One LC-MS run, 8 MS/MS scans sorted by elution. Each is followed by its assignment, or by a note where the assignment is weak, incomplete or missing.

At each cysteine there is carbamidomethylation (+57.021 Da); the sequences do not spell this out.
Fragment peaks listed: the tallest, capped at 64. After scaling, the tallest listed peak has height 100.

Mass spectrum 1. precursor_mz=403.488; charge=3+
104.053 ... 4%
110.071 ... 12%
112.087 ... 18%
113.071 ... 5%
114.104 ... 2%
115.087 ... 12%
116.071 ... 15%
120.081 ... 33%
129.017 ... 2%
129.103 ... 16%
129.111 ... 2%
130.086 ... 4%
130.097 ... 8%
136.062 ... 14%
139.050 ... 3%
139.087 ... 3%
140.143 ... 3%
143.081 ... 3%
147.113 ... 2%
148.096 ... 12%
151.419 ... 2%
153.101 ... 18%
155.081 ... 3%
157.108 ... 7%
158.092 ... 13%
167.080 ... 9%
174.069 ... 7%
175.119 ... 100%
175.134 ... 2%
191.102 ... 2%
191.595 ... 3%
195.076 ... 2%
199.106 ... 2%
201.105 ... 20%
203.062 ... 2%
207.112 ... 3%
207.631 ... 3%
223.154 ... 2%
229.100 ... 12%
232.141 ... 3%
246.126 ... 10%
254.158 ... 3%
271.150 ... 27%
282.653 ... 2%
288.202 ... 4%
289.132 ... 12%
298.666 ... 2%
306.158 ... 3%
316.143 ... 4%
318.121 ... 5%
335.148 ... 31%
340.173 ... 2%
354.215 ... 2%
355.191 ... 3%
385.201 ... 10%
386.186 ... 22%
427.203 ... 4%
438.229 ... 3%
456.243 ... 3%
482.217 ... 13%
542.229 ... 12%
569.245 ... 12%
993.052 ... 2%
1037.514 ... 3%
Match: RNS(ph)SDSFCR 0.70; alternatively RNSS(ph)DSFCR 0.25
These differ only in where the modification sits.
Observed mass: 1207.442 Da
Peaks accounted for (first sequence): 112.087 imm(R-NH3) | 120.081 imm(F) | 129.111 a1 | 157.108 y1-H2O | 158.092 y1-NH3 | 175.119 y1 | 271.150 b2 | 318.121 y2-NH3 | 335.148 y2 | 340.173 b3-H3PO4 | 427.203 b4-H3PO4 | 482.217 y3 | 542.229 b5-H3PO4 | 569.245 y4

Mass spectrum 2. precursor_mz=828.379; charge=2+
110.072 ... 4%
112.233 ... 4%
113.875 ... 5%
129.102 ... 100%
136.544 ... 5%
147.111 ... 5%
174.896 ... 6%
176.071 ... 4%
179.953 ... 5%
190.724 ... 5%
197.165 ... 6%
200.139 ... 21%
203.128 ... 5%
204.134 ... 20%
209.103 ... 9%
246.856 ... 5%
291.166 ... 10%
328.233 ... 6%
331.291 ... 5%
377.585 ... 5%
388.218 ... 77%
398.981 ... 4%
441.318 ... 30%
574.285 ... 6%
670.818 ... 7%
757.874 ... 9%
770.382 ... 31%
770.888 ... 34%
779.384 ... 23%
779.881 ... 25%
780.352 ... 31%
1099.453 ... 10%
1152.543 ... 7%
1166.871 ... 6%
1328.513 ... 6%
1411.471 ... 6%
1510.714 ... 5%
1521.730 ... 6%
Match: AKKLTS(ph)DEEGEPSGK 0.70; alternatively AKKLT(ph)SDEEGEPSGK 0.25
These differ only in where the modification sits.
Observed mass: 1654.743 Da
Peaks accounted for (first sequence): 129.102 y1-H2O | 147.111 y1 | 200.139 b2 | 204.134 y2 | 291.166 y3 | 328.233 b3 | 388.218 y4 | 441.318 b4 | 574.285 y6 | 779.384 parent-H3PO4++ | 779.881 parent-H3PO4++ M+1 | 1328.513 y12

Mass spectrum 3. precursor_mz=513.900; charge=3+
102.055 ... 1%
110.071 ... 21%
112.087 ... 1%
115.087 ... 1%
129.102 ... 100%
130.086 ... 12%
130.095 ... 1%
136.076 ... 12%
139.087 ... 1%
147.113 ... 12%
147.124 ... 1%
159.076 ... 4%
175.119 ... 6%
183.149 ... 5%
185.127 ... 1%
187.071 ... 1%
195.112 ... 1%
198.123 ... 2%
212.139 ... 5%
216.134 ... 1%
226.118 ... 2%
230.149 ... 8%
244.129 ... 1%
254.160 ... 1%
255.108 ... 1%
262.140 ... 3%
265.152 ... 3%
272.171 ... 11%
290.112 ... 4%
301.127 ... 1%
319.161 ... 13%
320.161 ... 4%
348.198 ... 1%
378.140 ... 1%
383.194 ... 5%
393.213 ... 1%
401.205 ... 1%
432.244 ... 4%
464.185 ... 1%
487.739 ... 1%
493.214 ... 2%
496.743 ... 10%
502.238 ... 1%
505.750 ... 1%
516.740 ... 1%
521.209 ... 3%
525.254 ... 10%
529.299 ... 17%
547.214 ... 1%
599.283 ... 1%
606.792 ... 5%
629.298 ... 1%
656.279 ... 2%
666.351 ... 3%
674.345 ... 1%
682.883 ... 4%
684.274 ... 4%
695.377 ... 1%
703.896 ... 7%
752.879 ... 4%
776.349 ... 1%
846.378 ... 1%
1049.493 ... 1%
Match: TKYGS(ph)QEHPIGDK 0.99
Observed mass: 1538.678 Da | Residues whose order the peaks leave open: T1-K2, G4-E7
Peaks accounted for: 102.055 imm(E) | 110.071 imm(H) | 129.102 y1-H2O | 130.086 y1-NH3 | 136.076 imm(Y) | 147.113 y1 | 212.139 b2-H2O | 230.149 b2 | 244.129 y2-H2O | 262.140 y2 | 265.152 y5++ | 319.161 y3 | 383.194 int(PIGD) | 393.213 b3 | 432.244 y4 | 496.743 y9-H3PO4++ | 525.254 y10-H3PO4++ | 529.299 y5 | 606.792 y11-H3PO4++ | 666.351 y6 | 776.349 b7-H3PO4 | 1049.493 y10-H3PO4

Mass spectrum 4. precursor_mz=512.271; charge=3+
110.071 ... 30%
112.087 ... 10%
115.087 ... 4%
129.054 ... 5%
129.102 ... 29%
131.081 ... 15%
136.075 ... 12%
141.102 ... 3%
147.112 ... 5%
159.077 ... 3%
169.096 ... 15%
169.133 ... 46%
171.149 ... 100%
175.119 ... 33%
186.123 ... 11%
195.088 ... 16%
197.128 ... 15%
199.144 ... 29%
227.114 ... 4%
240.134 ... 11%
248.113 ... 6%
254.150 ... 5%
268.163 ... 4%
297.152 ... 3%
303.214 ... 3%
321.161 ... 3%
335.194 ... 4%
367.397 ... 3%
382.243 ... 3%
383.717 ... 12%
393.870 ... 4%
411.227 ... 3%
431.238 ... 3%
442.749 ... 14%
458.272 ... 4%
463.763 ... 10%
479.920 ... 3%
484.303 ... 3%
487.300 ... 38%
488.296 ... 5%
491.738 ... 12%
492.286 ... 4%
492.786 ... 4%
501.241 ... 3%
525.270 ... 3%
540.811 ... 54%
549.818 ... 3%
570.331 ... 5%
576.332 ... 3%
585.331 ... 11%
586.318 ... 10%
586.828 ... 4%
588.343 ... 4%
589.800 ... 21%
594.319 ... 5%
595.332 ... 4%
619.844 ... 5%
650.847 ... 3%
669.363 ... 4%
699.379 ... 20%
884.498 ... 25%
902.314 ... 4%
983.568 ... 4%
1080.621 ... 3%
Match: VVSAPVGKET(ph)PSKR 0.99
Observed mass: 1533.791 Da | Residues whose order the peaks leave open: S3-A4, P5-V6, G7-T10, P11-S12
Peaks accounted for: 112.087 imm(R-NH3) | 131.081 int(SA-CO) | 141.102 int(AP-CO) | 159.077 int(SA) | 169.096 int(AP) | 169.133 int(PV-CO) | 171.149 a2 | 175.119 y1 | 186.123 int(GK) | 197.128 int(PV) | 199.144 b2 | 254.150 int(PVG) | 268.163 b3-H2O | 303.214 y2 | 382.243 int(PVGK) | 442.749 y8-H3PO4++ | 487.300 y4 | 491.738 y8++ | 492.286 y9-H3PO4++ | 492.786 y9-H3PO4++ M+1 | 540.811 y10-H3PO4++ | 570.331 y5-H3PO4 | 576.332 y11-H3PO4++ | 589.800 y10++ | 619.844 y12-H3PO4++ | 699.379 y6-H3PO4 | 884.498 y8-H3PO4 | 983.568 y9-H3PO4 | 1080.621 y10-H3PO4

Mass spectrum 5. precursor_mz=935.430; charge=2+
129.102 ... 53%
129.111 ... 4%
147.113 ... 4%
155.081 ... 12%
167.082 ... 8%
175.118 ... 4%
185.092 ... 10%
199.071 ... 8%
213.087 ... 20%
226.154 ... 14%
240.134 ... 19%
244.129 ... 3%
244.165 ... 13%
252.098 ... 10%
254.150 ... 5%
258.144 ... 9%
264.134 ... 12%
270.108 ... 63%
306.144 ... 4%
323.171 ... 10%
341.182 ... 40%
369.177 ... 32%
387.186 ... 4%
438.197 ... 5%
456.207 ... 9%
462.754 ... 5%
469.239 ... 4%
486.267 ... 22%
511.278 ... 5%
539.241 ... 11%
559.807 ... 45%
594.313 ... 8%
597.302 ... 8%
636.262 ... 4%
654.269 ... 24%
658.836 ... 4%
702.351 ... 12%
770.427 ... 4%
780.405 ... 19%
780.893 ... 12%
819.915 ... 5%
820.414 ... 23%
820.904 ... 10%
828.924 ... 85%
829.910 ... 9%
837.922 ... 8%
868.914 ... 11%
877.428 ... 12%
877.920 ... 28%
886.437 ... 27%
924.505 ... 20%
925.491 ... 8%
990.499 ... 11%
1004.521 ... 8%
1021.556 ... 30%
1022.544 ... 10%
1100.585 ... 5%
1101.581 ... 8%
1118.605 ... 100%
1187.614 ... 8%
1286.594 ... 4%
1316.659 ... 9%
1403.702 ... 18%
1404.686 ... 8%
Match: DPGVSES(ph)PPPGRQPNQK 0.99
Observed mass: 1868.845 Da | Residues whose order the peaks leave open: E6-S7, P10-G11, R12-Q13, P14-Q16
Peaks accounted for: 129.102 y1-H2O | 147.113 y1 | 155.081 int(PG) | 185.092 a2 | 213.087 b2 | 244.129 int(GVS) | 252.098 b3-H2O | 254.150 int(PGV) | 258.144 y2-NH3 | 270.108 b3 | 341.182 a4 | 369.177 b4 | 438.197 b5-H2O | 456.207 b5 | 462.754 y8++ | 469.239 y4-NH3 | 486.267 y4 | 511.278 y9++ | 559.807 y10++ | 594.313 y11-H3PO4++ | 597.302 y5-NH3 | 654.269 b7-H3PO4 | 658.836 y12-H3PO4++ | 702.351 y13-H3PO4++ | 770.427 y6 | 780.405 y15-H3PO4++ | 828.924 y16-H3PO4++ | 868.914 y16-H2O++ | 877.920 y16++ | 886.437 parent-H3PO4++ | 924.505 y8 | 1004.521 y9-NH3 | 1021.556 y9 | 1101.581 y10-NH3 | 1118.605 y10 | 1316.659 y12-H3PO4 | 1403.702 y13-H3PO4

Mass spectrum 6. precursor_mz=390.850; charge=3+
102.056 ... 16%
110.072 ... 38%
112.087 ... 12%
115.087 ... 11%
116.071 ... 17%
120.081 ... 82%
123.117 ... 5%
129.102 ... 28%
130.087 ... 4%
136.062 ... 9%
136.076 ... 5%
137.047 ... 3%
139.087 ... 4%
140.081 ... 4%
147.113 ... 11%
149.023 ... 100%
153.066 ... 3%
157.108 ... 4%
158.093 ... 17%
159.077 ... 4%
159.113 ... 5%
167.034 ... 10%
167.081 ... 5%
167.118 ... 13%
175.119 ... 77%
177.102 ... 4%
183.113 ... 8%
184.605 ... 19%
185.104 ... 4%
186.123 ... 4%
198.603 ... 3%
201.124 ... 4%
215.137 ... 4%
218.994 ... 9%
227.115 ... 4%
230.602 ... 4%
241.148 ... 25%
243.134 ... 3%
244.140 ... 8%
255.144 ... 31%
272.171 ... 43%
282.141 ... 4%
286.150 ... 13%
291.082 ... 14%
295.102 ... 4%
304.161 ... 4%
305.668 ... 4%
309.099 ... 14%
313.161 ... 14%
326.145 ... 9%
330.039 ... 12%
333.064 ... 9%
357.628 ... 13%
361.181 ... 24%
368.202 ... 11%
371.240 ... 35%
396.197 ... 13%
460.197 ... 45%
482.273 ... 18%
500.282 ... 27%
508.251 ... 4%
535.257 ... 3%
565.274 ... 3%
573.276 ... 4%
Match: SRS(ph)M(ox)LEVPR 0.98
Observed mass: 1169.528 Da | Residues whose order the peaks leave open: S1-R2, S3-L5
Peaks accounted for: 102.056 imm(E) | 112.087 imm(R-NH3) | 157.108 y1-H2O | 158.093 y1-NH3 | 175.119 y1 | 186.123 y3++ | 227.115 b2-NH3 | 230.602 b4-H3PO4++ | 244.140 b2 | 255.144 y2-NH3 | 272.171 y2 | 313.161 b3-H3PO4 | 371.240 y3 | 460.197 b4-H3PO4 | 482.273 y4-H2O | 500.282 y4 | 573.276 b5-H3PO4

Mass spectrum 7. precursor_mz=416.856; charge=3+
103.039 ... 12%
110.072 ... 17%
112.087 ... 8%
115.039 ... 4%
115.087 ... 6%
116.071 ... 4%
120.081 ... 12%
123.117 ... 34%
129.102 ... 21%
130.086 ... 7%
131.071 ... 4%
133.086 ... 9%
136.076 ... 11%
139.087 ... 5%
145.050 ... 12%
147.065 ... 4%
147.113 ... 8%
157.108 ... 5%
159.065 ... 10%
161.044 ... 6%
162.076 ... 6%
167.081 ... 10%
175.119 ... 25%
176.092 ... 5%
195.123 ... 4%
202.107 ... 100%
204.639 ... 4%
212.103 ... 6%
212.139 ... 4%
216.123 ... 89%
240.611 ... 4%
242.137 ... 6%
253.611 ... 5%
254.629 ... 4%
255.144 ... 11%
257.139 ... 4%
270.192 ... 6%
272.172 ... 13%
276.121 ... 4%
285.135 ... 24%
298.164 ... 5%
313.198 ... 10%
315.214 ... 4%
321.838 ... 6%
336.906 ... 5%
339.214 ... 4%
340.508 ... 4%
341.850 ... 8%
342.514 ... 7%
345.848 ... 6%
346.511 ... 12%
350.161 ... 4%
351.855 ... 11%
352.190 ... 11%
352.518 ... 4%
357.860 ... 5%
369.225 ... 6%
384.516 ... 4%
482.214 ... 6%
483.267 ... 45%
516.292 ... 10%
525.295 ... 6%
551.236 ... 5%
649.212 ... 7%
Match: HFT(ph)NSVPNPR 0.50; alternatively HFTNS(ph)VPNPR 0.45
These differ only in where the modification sits.
Observed mass: 1247.546 Da
Peaks accounted for (first sequence): 110.072 imm(H) | 112.087 imm(R-NH3) | 120.081 imm(F) | 157.108 y1-H2O | 175.119 y1 | 242.137 y4++ | 255.144 y2-NH3 | 257.139 a2 | 272.172 y2 | 285.135 b2 | 482.214 b4-H3PO4 | 483.267 y4 | 649.212 b5-H2O

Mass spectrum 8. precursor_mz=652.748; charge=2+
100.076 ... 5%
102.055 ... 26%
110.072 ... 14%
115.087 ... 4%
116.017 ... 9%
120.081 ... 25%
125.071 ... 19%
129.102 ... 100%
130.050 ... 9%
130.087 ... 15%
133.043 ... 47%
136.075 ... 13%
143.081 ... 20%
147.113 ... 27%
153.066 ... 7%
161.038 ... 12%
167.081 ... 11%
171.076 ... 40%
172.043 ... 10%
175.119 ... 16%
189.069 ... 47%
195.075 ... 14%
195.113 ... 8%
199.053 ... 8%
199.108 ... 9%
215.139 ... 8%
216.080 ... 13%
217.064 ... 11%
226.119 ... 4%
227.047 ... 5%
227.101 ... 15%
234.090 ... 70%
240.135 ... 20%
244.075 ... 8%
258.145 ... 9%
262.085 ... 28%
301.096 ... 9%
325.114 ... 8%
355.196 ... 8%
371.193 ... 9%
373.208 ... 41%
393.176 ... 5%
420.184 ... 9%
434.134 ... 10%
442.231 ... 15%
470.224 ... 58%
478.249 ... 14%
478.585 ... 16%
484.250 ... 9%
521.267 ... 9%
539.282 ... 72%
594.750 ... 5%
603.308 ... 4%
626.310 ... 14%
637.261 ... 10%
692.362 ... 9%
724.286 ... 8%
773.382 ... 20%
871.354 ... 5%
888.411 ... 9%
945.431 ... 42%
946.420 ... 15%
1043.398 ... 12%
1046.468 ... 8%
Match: CTGDFSPS(ph)PEK 0.99
Observed mass: 1303.481 Da | Residues whose order the peaks leave open: C1-T2, G3-D4, P7-S8, P9-E10
Peaks accounted for: 102.055 imm(E) | 120.081 imm(F) | 129.102 y1-H2O | 130.087 y1-NH3 | 133.043 a1 | 147.113 y1 | 199.108 int(PE-CO) | 227.101 int(PE) | 234.090 a2 | 244.075 b2-H2O | 258.145 y2-H2O | 262.085 b2 | 301.096 b3-H2O | 355.196 y3-H2O | 373.208 y3 | 434.134 b4 | 442.231 y4-H3PO4 | 539.282 y5-H3PO4 | 626.310 y6-H3PO4 | 637.261 y5 | 724.286 y6 | 773.382 y7-H3PO4 | 871.354 y7 | 888.411 y8-H3PO4 | 945.431 y9-H3PO4 | 1043.398 y9 | 1046.468 y10-H3PO4

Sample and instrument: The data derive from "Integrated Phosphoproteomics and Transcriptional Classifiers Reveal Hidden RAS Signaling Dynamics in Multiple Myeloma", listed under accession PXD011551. Source species: Homo sapiens. Recorded for this sample: health: multiple myeloma; strain: AMO-1; extract: phosphopeptide enrichment (Fe3+-IMAC). The peptides result from digestion with trypsin. Peptides were fragmented with HCD and the spectra were recorded on Q Exactive Plus.